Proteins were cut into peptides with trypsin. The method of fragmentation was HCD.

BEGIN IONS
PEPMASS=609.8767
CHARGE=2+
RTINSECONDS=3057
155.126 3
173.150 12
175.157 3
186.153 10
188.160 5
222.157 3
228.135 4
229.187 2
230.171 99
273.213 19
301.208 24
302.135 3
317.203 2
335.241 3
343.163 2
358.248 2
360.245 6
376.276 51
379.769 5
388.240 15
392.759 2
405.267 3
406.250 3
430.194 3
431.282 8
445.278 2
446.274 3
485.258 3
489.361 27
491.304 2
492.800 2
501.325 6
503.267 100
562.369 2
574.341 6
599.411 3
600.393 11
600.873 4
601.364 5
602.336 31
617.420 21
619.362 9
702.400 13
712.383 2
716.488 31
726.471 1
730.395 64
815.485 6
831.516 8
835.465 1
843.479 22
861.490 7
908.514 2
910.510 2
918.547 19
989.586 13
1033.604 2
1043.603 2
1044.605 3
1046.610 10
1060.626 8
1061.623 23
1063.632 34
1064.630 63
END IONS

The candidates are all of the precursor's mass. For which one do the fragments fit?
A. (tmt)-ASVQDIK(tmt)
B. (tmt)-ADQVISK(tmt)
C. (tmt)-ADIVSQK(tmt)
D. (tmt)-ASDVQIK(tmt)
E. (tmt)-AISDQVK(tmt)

D, which is (tmt)-ASDVQIK(tmt).

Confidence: very strong, 99%
Explained peaks: {"internal-VQ": 228.135, "tag ion": 230.171, "a1": 273.213, "b1": 301.208, "internal-SDV": 302.135, "internal-DVQ": 343.163, "a2": 360.245, "y1": 376.276, "b2": 388.240, "internal-SDVQ": 430.194, "b3-H2O": 485.258, "y2": 489.361, "b3": 503.267, "a4": 574.341, "y3-H2O": 599.411, "y3-NH3": 600.393, "precursor-H2O++": 600.873, "precursor-NH3++": 601.364, "b4": 602.336, "y3": 617.420, "a5": 702.400, "b5-H2O": 712.383, "y4": 716.488, "b5": 730.395, "a6": 815.485, "y5": 831.516, "b6": 843.479, "y6": 918.547}